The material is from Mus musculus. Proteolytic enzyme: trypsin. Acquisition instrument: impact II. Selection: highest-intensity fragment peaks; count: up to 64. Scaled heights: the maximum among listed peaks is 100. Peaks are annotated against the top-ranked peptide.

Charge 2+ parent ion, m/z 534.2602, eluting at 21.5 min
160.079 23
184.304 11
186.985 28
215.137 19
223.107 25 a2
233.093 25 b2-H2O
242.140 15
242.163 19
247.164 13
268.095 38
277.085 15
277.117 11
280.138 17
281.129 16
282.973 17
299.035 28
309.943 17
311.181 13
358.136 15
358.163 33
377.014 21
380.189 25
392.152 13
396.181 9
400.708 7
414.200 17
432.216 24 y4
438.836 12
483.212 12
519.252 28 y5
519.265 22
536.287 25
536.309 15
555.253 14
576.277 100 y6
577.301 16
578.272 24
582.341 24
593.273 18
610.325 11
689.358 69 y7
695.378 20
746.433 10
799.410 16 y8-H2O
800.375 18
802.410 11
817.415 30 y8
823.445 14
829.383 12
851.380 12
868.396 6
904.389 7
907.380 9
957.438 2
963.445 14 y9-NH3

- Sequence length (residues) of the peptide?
  Length: 10 residues.

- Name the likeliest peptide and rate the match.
  SYQLGSGEAR - near certain

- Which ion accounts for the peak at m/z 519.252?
  m/z 519.252 is y5: the last 5 residues (SGEAR), charge 1+.